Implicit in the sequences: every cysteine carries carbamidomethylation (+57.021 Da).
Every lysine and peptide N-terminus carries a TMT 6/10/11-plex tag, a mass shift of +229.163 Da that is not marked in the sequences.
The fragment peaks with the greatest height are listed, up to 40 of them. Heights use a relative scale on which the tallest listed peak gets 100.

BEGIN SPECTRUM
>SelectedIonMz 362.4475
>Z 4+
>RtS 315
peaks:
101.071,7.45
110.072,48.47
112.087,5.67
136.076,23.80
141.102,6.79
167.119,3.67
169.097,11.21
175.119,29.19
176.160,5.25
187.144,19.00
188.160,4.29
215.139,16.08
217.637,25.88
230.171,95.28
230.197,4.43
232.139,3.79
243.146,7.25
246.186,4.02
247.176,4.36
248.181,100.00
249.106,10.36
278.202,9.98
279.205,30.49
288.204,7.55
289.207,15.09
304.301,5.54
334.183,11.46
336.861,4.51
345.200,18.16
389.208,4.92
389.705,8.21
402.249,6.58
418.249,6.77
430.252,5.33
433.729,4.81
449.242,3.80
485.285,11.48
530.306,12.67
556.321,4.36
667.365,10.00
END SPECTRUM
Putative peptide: TSYAQHQQVR 0.99
Formula: C59[13C]4H100N19[15N]O19
Calculated monoisotopic mass: 1445.7578 Da
Precursor mass error: +2.1 ppm
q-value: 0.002
Assigned peaks: 175.119 (y1), 402.249 (y3), 530.306 (y4), 667.365 (y5), 334.183 (y5^2), 433.729 (y7^2), 418.249 (b2), 389.705 (y6-NH3^2), 101.071 (immonium Q), 110.072 (immonium H), 112.087 (immonium R-NH3), 136.076 (immonium Y), 230.171 (tag ion)

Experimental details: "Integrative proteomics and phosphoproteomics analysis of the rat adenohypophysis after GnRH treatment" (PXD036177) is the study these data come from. The analysed material came from Rattus norvegicus. The sample: material: adenohypophysis; multiplexed conditions: negative control and GnRH (gonadorelin) treated. The sample was digested using trypsin. Measured on Q Exactive HF (HCD).